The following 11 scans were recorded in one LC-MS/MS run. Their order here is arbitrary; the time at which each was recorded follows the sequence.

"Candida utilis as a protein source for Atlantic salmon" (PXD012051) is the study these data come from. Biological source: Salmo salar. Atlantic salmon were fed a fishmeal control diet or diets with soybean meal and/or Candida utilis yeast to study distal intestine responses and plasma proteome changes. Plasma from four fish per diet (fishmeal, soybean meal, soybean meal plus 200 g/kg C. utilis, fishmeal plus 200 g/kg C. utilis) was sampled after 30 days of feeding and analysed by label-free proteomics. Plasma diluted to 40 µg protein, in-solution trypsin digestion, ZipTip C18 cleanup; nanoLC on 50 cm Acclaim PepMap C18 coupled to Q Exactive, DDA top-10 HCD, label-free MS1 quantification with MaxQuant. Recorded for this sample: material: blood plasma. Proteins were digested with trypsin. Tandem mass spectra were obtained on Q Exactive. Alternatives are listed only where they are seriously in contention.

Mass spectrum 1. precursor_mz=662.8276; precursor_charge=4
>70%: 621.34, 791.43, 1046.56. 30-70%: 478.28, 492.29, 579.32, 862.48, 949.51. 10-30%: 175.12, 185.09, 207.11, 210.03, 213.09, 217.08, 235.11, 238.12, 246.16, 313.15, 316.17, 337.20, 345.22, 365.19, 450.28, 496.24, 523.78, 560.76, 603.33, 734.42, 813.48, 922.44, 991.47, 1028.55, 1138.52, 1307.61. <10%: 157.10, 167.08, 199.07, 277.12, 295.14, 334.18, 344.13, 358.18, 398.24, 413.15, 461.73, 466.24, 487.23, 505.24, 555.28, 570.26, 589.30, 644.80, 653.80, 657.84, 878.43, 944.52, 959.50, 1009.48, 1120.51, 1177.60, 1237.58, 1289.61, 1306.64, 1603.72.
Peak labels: 175.12 -> y1 +R | 246.16 -> y2 +A | 345.22 -> y3 +V | 492.29 -> y4 +F | 621.34 -> y5 +E | 734.42 -> y6 +I | 862.48 -> y8 +AG | 949.51 -> y9 +S | 1046.56 -> y10 +P | 523.78 -> y10(2+) | 1177.60 -> y11 +M | 589.30 -> y11(2+) | 365.19 -> b4 | 478.28 -> b5 +I | 579.32 -> b6 +T | 922.44 -> b9 +PDM | 461.73 -> b9(2+) | 1009.48 -> b10 +S | 505.24 -> b10(2+) | 1138.52 -> b11 +E | 1237.58 -> b12 +V | 1028.55 -> y10-H2O | 991.47 -> b10-H2O | 496.24 -> b10-H2O(2+) | 1120.51 -> b11-H2O | 560.76 -> b11-H2O(2+) | 653.80 -> b13-H2O(2+) | 337.20 -> a4 | 450.28 -> a5 | 157.10 -> int. PS-CO | 167.08 -> int. PS-H2O | 185.09 -> int. PS | 199.07 -> int. SE-H2O | 207.11 -> int. SF-CO | 213.09 -> int. PD | 217.08 -> int. SE | 235.11 -> int. SF | 277.12 -> int. EF | 313.15 -> int. PSAG | 316.17 -> int. VSF-H2O | 334.18 -> int. VSF | 344.13 -> int. PDM | 555.28 -> int. PSAGIE
Top hit: GGLHITPDMSEVSFMPSAGIEFVAR - 0.99
Retention time: 118.7 min

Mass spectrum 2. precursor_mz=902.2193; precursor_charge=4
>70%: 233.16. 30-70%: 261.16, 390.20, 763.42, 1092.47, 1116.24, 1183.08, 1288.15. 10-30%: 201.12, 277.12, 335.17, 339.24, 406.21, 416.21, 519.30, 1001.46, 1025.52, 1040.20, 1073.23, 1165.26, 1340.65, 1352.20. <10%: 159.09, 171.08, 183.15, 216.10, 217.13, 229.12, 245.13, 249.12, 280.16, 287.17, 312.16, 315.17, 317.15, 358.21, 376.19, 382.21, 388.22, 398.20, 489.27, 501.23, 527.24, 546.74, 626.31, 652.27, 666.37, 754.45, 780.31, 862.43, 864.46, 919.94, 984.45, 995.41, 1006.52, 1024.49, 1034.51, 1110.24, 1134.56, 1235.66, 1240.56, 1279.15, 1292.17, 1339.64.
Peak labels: 335.17 -> y3 +GMK | 406.21 -> y4 +A | 519.30 -> y5 +L | 666.37 -> y6 +F | 763.42 -> y7 +P | 382.21 -> y7(2+) | 864.46 -> y8 +T | 1024.49 -> y9 +C(cam) | 1240.56 -> y11 +SE | 1339.64 -> y12 +V | 862.43 -> y15(2+) +RID | 919.94 -> y16(2+) +D | 984.45 -> y17(2+) +E | 261.16 -> b2 +LF | 390.20 -> b3 +E | 489.27 -> b4 +V | 1110.24 -> b31(3+) | 233.16 -> a2 | 201.12 -> int. VT | 216.10 -> int. SAG | 217.13 -> int. PF-CO | 229.12 -> int. EV | 245.13 -> int. PF | 249.12 -> int. FE-CO | 277.12 -> int. FE | 315.17 -> int. SAGV | 317.15 -> int. TSAG | 339.24 -> int. KPI | 358.21 -> int. PFL | 376.19 -> int. FEV
Top hit: LFEVTSAGVKPIPSLVEDRIDVSEC(cam)TPFLAGMK - 0.99
Retention time: 117.3 min

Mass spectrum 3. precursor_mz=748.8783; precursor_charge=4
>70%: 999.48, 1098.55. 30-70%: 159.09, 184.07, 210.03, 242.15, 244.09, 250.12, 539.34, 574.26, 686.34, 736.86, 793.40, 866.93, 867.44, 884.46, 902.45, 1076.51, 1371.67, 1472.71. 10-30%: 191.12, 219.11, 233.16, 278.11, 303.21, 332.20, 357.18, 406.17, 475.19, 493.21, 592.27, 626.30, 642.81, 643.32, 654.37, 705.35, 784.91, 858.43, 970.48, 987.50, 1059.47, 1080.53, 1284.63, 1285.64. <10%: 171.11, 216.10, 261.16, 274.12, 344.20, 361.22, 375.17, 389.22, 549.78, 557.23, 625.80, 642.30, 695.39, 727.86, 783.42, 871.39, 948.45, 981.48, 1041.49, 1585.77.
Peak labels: 303.21 -> y2 +RK | 539.34 -> y4 +HV | 654.37 -> y5 +D | 884.46 -> y7 +TE | 999.48 -> y8 +D | 1098.55 -> y9 +V | 549.78 -> y9(2+) | 1284.63 -> y10 +W | 642.81 -> y10(2+) | 1371.67 -> y11 +S | 686.34 -> y11(2+) | 1472.71 -> y12 +T | 736.86 -> y12(2+) | 1585.77 -> y13 +I | 793.40 -> y13(2+) | 866.93 -> y14(2+) +F | 902.45 -> y15(2+) +A | 987.50 -> y17(2+) +GL | 1080.53 -> y19(2+) +DA | 278.11 -> b2 +NY | 406.17 -> b3 +Q | 493.21 -> b4 +S | 592.27 -> b5 +V | 705.35 -> b6 +L | 948.45 -> b8 +QD | 1076.51 -> b10 +AG | 867.44 -> y7-NH3 | 981.48 -> y8-H2O | 727.86 -> y12-H2O(2+) | 858.43 -> y14-NH3(2+) | 1285.64 -> y23-NH3(2+) | 475.19 -> b4-H2O | 574.26 -> b5-H2O | 1059.47 -> b10-NH3 | 250.12 -> a2 | 171.11 -> int. GL | 191.12 -> int. AF-CO | 216.10 -> int. QS | 219.11 -> int. AF | 233.16 -> int. FI-CO | 242.15 -> int. LQ | 244.09 -> int. QD | 261.16 -> int. FI | 274.12 -> int. SW | 332.20 -> int. LAF | 375.17 -> int. TSW | 389.22 -> int. GLAF | 159.09 -> W immonium | 643.32 -> y10(2+) 13C
Top hit: NYQSVLQDAGLAFITSWVDTEDHVRK - 0.99
Retention time: 137.4 min

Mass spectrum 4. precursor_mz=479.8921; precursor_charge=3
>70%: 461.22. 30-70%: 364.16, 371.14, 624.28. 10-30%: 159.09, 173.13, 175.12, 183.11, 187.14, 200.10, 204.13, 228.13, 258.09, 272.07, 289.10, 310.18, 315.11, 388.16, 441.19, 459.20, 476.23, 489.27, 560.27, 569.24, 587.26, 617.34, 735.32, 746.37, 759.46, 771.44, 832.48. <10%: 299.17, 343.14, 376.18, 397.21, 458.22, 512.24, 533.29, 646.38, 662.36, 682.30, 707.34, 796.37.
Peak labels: 204.13 -> y2 +GK | 364.16 -> y3 +C(cam) | 461.22 -> y4 +P | 624.28 -> y5 +Y | 289.10 -> b2 +QC(cam) | 388.16 -> b3 +V | 459.20 -> b4 +A | 587.26 -> b5 +Q | 735.32 -> y6-NH3 | 272.07 -> b2-NH3 | 371.14 -> b3-NH3 | 441.19 -> b4-H2O | 569.24 -> b5-H2O | 796.37 -> b7-H2O | 200.10 -> int. AQ | 228.13 -> int. QV | 258.09 -> int. PC(cam) | 299.17 -> int. VAQ | 315.11 -> int. PC(cam)G
Top hit: QC(cam)VAQVQYPC(cam)GK - 0.99
Retention time: 42.3 min

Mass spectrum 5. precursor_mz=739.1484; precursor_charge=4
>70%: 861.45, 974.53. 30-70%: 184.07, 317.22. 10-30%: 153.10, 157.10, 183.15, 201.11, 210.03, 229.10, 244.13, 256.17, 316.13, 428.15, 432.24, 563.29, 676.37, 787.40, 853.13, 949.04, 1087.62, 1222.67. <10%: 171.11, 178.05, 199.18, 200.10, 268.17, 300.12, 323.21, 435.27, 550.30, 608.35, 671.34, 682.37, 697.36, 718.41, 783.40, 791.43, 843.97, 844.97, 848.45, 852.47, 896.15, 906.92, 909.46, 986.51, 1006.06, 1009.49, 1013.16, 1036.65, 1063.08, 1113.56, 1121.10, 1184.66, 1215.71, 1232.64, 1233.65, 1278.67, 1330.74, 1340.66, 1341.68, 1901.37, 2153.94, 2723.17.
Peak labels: 317.22 -> y3 +GLK | 432.24 -> y4 +D | 563.29 -> y5 +M | 676.37 -> y6 +L | 861.45 -> y8 +GQ | 974.53 -> y9 +I | 1087.62 -> y10 +I | 1215.71 -> y11 +K | 608.35 -> y11(2+) | 1330.74 -> y12 +D | 843.97 -> y15(2+) +KDI | 949.04 -> y17(2+) +PL | 1006.06 -> y18(2+) +N | 1063.08 -> y19(2+) +N | 852.47 -> y23(3+) | 896.15 -> y24(3+) +M | 171.11 -> b2 +LG | 268.17 -> b3 +P | 787.40 -> y7-NH3 | 153.10 -> b2-H2O | 201.11 -> int. PM-CO | 229.10 -> int. PM | 244.13 -> int. KD | 316.13 -> int. PMS
Top hit: LGPMSTELNNPLKDIDKIIGQLMDGLK - 0.99
Retention time: 157.3 min

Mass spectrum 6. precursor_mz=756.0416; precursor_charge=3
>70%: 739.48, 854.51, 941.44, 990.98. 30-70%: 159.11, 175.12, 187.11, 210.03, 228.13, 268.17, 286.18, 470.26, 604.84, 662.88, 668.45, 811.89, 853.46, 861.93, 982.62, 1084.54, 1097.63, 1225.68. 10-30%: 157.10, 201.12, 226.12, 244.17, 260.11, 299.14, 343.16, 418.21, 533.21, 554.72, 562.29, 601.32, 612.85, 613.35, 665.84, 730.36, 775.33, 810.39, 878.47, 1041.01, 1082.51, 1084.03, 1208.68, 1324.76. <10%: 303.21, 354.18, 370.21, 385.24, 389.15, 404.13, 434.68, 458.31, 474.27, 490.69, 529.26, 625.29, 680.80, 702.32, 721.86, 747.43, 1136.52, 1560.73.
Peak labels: 175.12 -> y1 +R | 562.29 -> y5 | 601.32 -> y11(2+) | 665.84 -> y12(2+) +E | 730.36 -> y13(2+) +E | 811.89 -> y14(2+) +Y | 941.44 -> y16(2+) +C(cam)V | 990.98 -> y17(2+) +V | 1084.03 -> y19(2+) +SV | 187.11 -> b2 +VS | 286.18 -> b3 +V | 385.24 -> b4 +V | 268.17 -> b3-H2O | 159.11 -> a2 | 1084.54 -> y19(2+) 13C
Top hit: VSVVC(cam)VYEERESAPVTGTQR - 0.99
Probable co-eluting peptide: SVVQDKDAPLAVLR [z=2] - 458.31 -> y4 | 668.45 -> y6 | 739.48 -> y7 | 854.51 -> y8 | 1097.63 -> y10 | 1324.76 -> y12
Retention time: 62.2 min

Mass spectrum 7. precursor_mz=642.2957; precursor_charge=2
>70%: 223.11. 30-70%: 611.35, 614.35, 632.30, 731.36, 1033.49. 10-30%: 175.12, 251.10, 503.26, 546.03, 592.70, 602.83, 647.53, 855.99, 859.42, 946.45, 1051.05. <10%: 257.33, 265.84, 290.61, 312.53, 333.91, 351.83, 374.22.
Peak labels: 175.12 -> y1 +R | 374.22 -> y3 +AQ | 503.26 -> y4 +E | 632.30 -> y5 +E | 731.36 -> y6 +V | 859.42 -> y7 +Q | 946.45 -> y8 +S | 1033.49 -> y9 +S | 251.10 -> b2 +SY | 223.11 -> a2
Top hit: SYSSQVEEAQR - 0.99
Retention time: 29.6 min

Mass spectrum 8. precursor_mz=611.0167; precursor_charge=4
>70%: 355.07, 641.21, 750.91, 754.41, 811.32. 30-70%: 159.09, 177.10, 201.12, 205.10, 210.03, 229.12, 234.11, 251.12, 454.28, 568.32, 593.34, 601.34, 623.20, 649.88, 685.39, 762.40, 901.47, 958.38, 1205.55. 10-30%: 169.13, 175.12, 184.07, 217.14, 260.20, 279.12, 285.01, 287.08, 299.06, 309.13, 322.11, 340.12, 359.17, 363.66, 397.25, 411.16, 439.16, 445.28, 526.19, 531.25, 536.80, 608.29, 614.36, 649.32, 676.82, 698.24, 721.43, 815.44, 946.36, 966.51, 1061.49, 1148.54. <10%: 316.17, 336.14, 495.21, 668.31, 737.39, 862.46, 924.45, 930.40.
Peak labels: 260.20 -> y2 +IK | 397.25 -> y3 +H | 454.28 -> y4 +G | 568.32 -> y5 +N | 754.41 -> y6 +W | 901.47 -> y7 +F | 1061.49 -> y8 +C(cam) | 531.25 -> y8(2+) | 1148.54 -> y9 +S | 1205.55 -> y10 +G | 676.82 -> y11(2+) +F | 340.12 -> b3 +SDH | 411.16 -> b4 +A | 526.19 -> b5 +D | 641.21 -> b6 +D | 811.32 -> b8 +IG | 958.38 -> b9 +F | 668.31 -> y11-NH3(2+) | 322.11 -> b3-H2O | 623.20 -> b6-H2O | 930.40 -> a9 | 309.13 -> int. NGH | 336.14 -> int. GFM | 439.16 -> int. DHAD | 159.09 -> W immonium
Top hit: SDHADDIGFMFGSC(cam)FWNGHIK - 0.99
Retention time: 106.3 min

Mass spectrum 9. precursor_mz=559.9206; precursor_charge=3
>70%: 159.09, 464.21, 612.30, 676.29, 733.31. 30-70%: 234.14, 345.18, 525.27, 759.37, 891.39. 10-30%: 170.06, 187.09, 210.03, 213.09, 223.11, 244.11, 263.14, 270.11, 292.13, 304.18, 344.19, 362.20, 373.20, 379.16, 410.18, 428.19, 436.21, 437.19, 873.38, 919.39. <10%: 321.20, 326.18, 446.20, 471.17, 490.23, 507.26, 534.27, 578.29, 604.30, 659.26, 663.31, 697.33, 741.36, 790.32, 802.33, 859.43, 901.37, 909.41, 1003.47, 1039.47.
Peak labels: 234.14 -> y2 +SK | 362.20 -> y3 +Q | 525.27 -> y4 +Y | 263.14 -> y4(2+) | 612.30 -> y5 +S | 759.37 -> y6 +F | 304.18 -> b2 +RF | 464.21 -> b3 +C(cam) | 676.29 -> b5 +PD | 733.31 -> b6 +G | 919.39 -> b7 +W | 344.19 -> y3-H2O | 345.18 -> y3-NH3 | 507.26 -> y4-H2O | 741.36 -> y6-H2O | 446.20 -> b3-H2O | 659.26 -> b5-NH3 | 901.37 -> b7-H2O | 436.21 -> a3 | 891.39 -> a7 | 213.09 -> int. PD | 244.11 -> int. GW | 270.11 -> int. PDG | 292.13 -> int. YQ | 379.16 -> int. SYQ | 159.09 -> W immonium
Top hit: RFC(cam)PDGWFSYQSK - 0.99
Retention time: 75.1 min

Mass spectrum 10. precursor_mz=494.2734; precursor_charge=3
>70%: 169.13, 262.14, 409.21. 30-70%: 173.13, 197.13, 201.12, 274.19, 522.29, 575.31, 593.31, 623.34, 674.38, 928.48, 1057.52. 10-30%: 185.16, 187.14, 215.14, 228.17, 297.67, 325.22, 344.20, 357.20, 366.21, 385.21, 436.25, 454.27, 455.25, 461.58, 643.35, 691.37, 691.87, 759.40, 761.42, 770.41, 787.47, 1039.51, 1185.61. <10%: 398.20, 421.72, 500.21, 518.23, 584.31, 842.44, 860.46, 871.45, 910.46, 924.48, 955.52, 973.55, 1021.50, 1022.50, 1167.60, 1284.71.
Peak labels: 262.14 -> y2 +DK | 409.21 -> y3 +F | 522.29 -> y4 +L | 623.34 -> y5 +T | 770.41 -> y6 +F | 871.45 -> y7 +T | 928.48 -> y8 +G | 1057.52 -> y9 +E | 1185.61 -> y10 +K | 593.31 -> y10(2+) | 691.37 -> y12(2+) +PV | 197.13 -> b2 +VP | 1039.51 -> y9-H2O | 1167.60 -> y10-H2O | 584.31 -> y10-H2O(2+) | 169.13 -> a2 | 187.14 -> int. TL-CO | 215.14 -> int. TL | 228.17 -> int. VK | 325.22 -> int. PVK | 454.27 -> int. PVKE | 691.87 -> y12(2+) 13C
Top hit: VPVKEGTFTLFDK - 0.99
Retention time: 70.2 min

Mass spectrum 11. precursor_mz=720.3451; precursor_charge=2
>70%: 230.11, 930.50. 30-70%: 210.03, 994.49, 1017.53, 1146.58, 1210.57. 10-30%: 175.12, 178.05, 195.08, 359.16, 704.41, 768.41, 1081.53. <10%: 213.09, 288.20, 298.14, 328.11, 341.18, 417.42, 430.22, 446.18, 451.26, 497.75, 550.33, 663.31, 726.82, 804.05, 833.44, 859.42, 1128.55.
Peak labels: 175.12 -> y1 +R | 288.20 -> y2 +L | 451.26 -> y3 +Y | 550.33 -> y4 +V | 768.41 -> y6 +AM(ox) | 994.49 -> y8 +PE | 497.75 -> y8(2+) | 1081.53 -> y9 +S | 1210.57 -> y10 +E | 230.11 -> b2 +TQ | 359.16 -> b3 +E | 446.18 -> b4 +S | 704.41 -> y6-CH4SO | 930.50 -> y8-CH4SO | 1017.53 -> y9-CH4SO | 1146.58 -> y10-CH4SO | 213.09 -> b2-NH3 | 298.14 -> int. PEA
Top hit: TQESPEAM(ox)VYLR - 0.99
Retention time: 53.6 min